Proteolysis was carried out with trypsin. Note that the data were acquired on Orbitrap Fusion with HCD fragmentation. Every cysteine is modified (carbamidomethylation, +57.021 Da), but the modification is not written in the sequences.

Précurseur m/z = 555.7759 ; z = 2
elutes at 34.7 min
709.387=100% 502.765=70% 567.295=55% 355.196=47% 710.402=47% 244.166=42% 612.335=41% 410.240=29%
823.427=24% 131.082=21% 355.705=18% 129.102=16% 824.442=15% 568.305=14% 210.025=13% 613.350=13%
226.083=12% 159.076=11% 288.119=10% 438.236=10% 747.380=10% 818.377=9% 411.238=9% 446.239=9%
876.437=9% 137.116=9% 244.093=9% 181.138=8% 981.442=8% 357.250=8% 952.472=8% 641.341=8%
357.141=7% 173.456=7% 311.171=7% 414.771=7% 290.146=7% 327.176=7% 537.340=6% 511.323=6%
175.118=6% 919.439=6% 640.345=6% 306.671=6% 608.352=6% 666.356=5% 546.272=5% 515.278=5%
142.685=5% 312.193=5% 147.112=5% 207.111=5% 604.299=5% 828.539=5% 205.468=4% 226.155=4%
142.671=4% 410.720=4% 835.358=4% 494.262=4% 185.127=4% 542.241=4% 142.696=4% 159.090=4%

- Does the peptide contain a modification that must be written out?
  Yes. Modification list: a heavy SILAC label on R11.

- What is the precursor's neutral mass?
  Multiplying (m/z − 1.00728) by 2 gives a neutral mass of 1109.537 Da.

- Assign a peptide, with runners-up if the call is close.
  SAENPPSGSVR(+10.01)
P(correct): 99%

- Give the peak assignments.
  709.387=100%[y7] 502.765=70%[unknown] 567.295=55%[unknown] 355.196=47%[y7++] 710.402=47%[unknown] 244.166=42%[unknown] 612.335=41%[y6] 410.240=29%[y4-H2O]
823.427=24%[y8] 131.082=21%[a2] 355.705=18%[unknown] 129.102=16%[unknown] 824.442=15%[unknown] 568.305=14%[unknown] 210.025=13%[unknown] 613.350=13%[unknown]
226.083=12%[unknown] 159.076=11%[b2] 288.119=10%[b3] 438.236=10%[unknown] 747.380=10%[unknown] 818.377=9%[unknown] 411.238=9%[unknown] 446.239=9%[unknown]
876.437=9%[unknown] 137.116=9%[unknown] 244.093=9%[unknown] 181.138=8%[unknown] 981.442=8%[unknown] 357.250=8%[unknown] 952.472=8%[y9] 641.341=8%[unknown]
357.141=7%[unknown] 173.456=7%[unknown] 311.171=7%[unknown] 414.771=7%[unknown] 290.146=7%[unknown] 327.176=7%[unknown] 537.340=6%[unknown] 511.323=6%[unknown]
175.118=6%[unknown] 919.439=6%[unknown] 640.345=6%[unknown] 306.671=6%[y6++] 608.352=6%[unknown] 666.356=5%[unknown] 546.272=5%[unknown] 515.278=5%[y5]
142.685=5%[unknown] 312.193=5%[unknown] 147.112=5%[unknown] 207.111=5%[unknown] 604.299=5%[unknown] 828.539=5%[unknown] 205.468=4%[unknown] 226.155=4%[unknown]
142.671=4%[unknown] 410.720=4%[unknown] 835.358=4%[unknown] 494.262=4%[unknown] 185.127=4%[y1] 542.241=4%[unknown] 142.696=4%[unknown] 159.090=4%[unknown]

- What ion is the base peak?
  The peak at m/z 709.387 is the ion y7, which here means the last 7 residues (PPSGSVR), charge 1+.

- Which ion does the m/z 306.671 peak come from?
  m/z: 306.671 | Ion: y6++ | Description: the last 6 residues (PSGSVR), charge 2+

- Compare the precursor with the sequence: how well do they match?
  The expected m/z is 555.7743, making the error +2.9 ppm.